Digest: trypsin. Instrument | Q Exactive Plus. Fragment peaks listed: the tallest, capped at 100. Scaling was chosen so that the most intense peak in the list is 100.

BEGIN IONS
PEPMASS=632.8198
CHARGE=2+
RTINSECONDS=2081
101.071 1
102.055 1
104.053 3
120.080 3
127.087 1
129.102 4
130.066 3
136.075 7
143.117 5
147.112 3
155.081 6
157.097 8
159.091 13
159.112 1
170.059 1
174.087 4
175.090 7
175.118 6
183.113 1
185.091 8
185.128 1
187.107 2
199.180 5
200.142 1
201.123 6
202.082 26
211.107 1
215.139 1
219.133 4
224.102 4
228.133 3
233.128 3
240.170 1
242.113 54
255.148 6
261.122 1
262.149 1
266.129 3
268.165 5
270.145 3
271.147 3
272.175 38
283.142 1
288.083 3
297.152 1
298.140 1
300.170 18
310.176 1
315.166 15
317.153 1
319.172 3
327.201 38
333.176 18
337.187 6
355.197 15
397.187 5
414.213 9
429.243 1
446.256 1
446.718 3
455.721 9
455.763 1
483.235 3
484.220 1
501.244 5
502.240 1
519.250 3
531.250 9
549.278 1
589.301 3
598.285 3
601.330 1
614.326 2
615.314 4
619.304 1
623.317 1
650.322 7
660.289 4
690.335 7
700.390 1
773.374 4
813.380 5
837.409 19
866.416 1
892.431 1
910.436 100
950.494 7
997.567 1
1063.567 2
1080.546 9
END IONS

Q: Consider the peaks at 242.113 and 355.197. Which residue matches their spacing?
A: The gap comes to 113.084. The residue that fits is leucine or isoleucine (L/I), residue mass 113.084.

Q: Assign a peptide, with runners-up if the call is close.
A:
1. SPGLPYTWTSR (99%)

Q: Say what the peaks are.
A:
int(PG-CO)	127.087
imm Y	136.075
int(PG)	155.081
a2	157.097
imm W	159.091
y1	175.118
b2	185.091
b3-H2O	224.102
int(PY-CO)	233.128
b3	242.113
int(PY)	261.122
y2	262.149
int(PGL)	268.165
y5-NH3^2+	317.153
a4	327.201
b4-H2O	337.187
b4	355.197
y7-H2O^2+	446.718
y7^2+	455.721
y4	549.278
y10^2+	589.301
b6	615.314
y5	650.322
y6	813.380
y7-H2O	892.431
y7	910.436
y9	1080.546

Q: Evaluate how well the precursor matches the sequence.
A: theoretical_mz=632.8197; error=+0.2 ppm.

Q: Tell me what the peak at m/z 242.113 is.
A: m/z 242.113 corresponds to b3, i.e. the first 3 residues (SPG), charge 1+.

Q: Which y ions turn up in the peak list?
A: y1, y2, y4, y5, y6, y7, y9 and y10.